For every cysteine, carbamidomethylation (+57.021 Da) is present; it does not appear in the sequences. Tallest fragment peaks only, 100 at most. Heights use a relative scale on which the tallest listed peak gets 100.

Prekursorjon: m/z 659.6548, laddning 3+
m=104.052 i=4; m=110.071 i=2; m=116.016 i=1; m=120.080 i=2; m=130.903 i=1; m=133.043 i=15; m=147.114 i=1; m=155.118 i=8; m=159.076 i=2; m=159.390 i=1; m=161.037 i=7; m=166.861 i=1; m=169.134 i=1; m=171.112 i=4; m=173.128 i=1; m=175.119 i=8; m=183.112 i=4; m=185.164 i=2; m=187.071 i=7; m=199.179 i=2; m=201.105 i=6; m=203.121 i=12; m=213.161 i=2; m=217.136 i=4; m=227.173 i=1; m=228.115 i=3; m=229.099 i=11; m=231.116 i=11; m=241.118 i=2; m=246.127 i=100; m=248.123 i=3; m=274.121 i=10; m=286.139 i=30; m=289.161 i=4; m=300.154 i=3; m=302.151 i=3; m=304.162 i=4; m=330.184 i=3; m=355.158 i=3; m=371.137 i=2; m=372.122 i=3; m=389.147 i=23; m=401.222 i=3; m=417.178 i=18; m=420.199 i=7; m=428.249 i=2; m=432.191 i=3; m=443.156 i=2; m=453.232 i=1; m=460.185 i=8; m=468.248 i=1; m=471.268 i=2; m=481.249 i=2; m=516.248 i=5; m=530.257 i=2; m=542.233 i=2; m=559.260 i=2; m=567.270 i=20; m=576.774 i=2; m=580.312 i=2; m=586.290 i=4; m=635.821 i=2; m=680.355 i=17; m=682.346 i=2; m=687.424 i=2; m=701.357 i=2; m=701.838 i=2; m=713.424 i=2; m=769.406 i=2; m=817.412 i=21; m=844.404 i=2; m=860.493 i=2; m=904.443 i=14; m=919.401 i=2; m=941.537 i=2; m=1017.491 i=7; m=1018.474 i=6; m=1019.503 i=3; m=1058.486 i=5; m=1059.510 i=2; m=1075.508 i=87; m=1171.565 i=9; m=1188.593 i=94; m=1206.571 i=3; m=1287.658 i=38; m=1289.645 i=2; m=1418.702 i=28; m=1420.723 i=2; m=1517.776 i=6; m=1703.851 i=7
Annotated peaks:
m/z 246.13: a2
m/z 1188.59: y10
m/z 1075.51: y9
m/z 1287.66: y11
m/z 286.14: internal DAV
m/z 1418.70: y12
m/z 389.15: b3
m/z 817.41: y6
m/z 567.27: y4
m/z 417.18: internal DAVM
m/z 680.36: y5
m/z 133.04: a1
m/z 904.44: y7
m/z 203.12: internal VM-CO
m/z 231.12: internal VM
m/z 274.12: b2
m/z 1171.57: y10-NH3
m/z 460.19: b4
m/z 175.12: y1
m/z 187.07: internal DA
m/z 420.20: y3
m/z 1517.78: y13
m/z 1058.49: y9-NH3
m/z 289.16: y2
m/z 171.11: internal AV
m/z 586.29: y10-NH3 2+
m/z 104.05: immonium M
m/z 302.15: internal AVM
m/z 401.22: internal AVMV
m/z 330.18: internal VMV
m/z 300.15: internal IDA
m/z 432.19: a4
m/z 371.14: b3-H2O
m/z 120.08: immonium F
m/z 159.08: internal DA-CO
m/z 110.07: immonium H
m/z 635.82: y11-NH3 2+
m/z 185.16: internal VL-CO
m/z 213.16: internal VL
Proposed sequence: CIDAVMVLGNSHLFMNR, 0.99
Mods: only the fixed ones | Chemical formula: C84H137N25O24S3 | Monoisotopic mass: 1975.9430 Da | Bonds covered: 14 of 16 | Measured neutral mass: 1975.943 Da

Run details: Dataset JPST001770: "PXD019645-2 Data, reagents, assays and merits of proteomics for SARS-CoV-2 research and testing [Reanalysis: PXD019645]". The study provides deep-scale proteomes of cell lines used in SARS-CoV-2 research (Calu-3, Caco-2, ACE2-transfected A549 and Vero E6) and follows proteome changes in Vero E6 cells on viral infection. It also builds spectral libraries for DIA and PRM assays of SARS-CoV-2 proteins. Digestion enzyme: trypsin. Mass spectrometer used: Orbitrap Fusion Lumos.